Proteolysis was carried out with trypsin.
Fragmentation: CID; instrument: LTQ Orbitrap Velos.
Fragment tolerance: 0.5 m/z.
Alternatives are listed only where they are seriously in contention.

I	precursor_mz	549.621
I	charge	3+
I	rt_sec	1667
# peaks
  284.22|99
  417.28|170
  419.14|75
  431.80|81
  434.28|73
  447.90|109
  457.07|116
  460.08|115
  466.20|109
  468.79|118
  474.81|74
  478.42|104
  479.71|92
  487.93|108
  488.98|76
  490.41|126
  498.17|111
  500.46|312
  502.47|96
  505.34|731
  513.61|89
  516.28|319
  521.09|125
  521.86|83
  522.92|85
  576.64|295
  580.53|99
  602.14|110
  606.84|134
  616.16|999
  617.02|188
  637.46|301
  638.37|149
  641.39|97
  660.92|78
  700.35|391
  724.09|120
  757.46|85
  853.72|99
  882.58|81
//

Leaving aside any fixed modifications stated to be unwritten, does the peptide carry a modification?
None to report.

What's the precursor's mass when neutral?
1645.841 Da, the result of (m/z minus 1.00728) times 3.

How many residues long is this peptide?
The peptide is 15 residues long.

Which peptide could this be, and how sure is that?
ITREHPKVPTAPADD
ID confidence: 99%
Alternatives: n/a

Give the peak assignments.
417.28 is y4 | 431.80 is b7^2 | 500.46 is b4 | 505.34 is b14^3 or y10^2 | 521.09 is b9-H2O^2 | 580.53 is b10^2 | 616.16 is b11^2 | 637.46 is b5 | 638.37 is b5 iso1 | 700.35 is b13^2 | 757.46 is b14^2

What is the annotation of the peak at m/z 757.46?
The ion observed at m/z 757.46 is b14^2. It represents the first 14 residues (ITREHPKVPTAPAD), charge 2+.

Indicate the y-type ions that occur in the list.
y4.

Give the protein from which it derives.
YqcI/YcgG family protein (G3A49_14850, A0A6C0UUY8), residues 251 to 265; it is shared, with other genes numbering 1.